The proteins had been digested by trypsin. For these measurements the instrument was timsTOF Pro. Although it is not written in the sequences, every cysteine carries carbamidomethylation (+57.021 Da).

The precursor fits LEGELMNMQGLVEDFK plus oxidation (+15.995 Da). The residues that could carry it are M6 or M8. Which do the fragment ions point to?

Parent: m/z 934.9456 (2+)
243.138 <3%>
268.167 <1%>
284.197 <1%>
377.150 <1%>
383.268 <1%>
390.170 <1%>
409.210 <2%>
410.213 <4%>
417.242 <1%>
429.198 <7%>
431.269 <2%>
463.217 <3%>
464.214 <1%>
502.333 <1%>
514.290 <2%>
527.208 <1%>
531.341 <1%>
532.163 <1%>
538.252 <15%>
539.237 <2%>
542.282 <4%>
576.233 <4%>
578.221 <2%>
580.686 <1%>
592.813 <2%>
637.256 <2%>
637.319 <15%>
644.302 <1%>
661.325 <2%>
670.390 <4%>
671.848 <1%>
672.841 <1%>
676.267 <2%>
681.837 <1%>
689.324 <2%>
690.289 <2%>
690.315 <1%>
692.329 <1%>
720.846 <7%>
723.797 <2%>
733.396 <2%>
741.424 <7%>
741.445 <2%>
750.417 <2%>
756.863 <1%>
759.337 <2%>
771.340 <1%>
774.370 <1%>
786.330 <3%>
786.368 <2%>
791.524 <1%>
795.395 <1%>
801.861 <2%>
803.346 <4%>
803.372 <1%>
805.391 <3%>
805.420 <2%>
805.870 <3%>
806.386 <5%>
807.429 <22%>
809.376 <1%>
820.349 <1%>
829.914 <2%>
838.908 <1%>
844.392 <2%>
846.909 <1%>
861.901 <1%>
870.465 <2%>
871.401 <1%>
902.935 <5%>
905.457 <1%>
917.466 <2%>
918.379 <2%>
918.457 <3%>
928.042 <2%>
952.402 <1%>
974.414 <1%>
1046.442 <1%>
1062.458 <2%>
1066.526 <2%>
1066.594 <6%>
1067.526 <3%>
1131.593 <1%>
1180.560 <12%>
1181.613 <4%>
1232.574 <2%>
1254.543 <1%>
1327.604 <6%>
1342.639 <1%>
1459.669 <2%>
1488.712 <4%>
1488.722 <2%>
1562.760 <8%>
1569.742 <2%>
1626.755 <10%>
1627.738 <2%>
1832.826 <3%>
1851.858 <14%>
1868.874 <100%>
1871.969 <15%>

Fits M6, not M8: b(6) at 689.324, y(9) at 1066.526 and y(10) at 1180.560. The modified residue is M6: LEGELM[+15.9949]NMQGLVEDFK.

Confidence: secure
Fragment matches: y(3) 409.210, y(4) 538.252, y(5) 637.319, y(6) 750.417, y(7) 807.429, y(9) 1066.526, y(10) 1180.560, y(11) 1327.604, y(12)^2 720.846, y(13) 1569.742, y(14) 1626.755, b(2) 243.138, b(4) 429.198, b(5) 542.282, b(6) 689.324, b(7) 803.372, b(9) 1062.458, b(11) 1232.574, y(8)-H2O 917.466, y(8)-NH3 918.457, y(14)-CH4SO 1562.760, b(7)-NH3 786.330, a(5) 514.290, a(6) 661.325, parent 1868.874, int. ELM[+15.9949] 390.170